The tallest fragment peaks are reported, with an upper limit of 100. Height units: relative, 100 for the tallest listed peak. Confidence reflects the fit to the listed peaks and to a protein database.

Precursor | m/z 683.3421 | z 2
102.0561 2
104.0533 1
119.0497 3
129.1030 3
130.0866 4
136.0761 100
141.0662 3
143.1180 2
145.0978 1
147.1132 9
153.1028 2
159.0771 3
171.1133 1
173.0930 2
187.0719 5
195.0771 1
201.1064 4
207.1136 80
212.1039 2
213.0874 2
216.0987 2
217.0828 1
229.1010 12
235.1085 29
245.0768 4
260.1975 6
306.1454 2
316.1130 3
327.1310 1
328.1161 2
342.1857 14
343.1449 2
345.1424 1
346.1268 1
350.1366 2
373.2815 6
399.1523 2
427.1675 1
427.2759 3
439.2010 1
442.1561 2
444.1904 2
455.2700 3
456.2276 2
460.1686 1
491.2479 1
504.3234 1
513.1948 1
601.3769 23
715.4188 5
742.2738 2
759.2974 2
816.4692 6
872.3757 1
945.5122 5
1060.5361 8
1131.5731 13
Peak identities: y1 147.1132; y2 260.1975; y3 373.2815; y4 504.3234; y5 601.3769; y6 715.4188; y7 816.4692; y8 945.5122; y9 1060.5361; y10 1131.5731; b2 235.1085; b3 306.1454; y1-18 129.1030; y1-17 130.0866; a2 207.1136; int(AD-28) 159.0771; int(AD) 187.0719; int(PM-28) 201.1064; int(NP) 212.1039; int(TN) 216.0987; int(DE-28) 217.0828; int(PM) 229.1010; int(DE) 245.0768; int(ADE) 316.1130; int(ETN-18) 327.1310; int(DET-18) 328.1161; int(PML) 342.1857; int(NPM) 343.1449; int(ETN) 345.1424; int(DET) 346.1268; int(YAD) 350.1366; int(TNPM) 444.1904; int(PMLL) 455.2700; int(NPML) 456.2276; int(DETN) 460.1686; imm. E 102.0561; imm. M 104.0533; imm. Y 136.0761
Potential peptides:
1. AYADETNPMLLK (99%)
Modified residues: none
Cleavages seen: 10 of 11
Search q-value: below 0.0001
Precursor neutral mass: 1364.670 Da
Residues whose order the peaks leave open: A1-Y2

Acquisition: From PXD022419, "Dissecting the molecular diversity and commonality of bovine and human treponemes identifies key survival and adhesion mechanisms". Conditions of this sample: material: cell pellet. The digesting enzyme was trypsin. The instrument used was Q Exactive.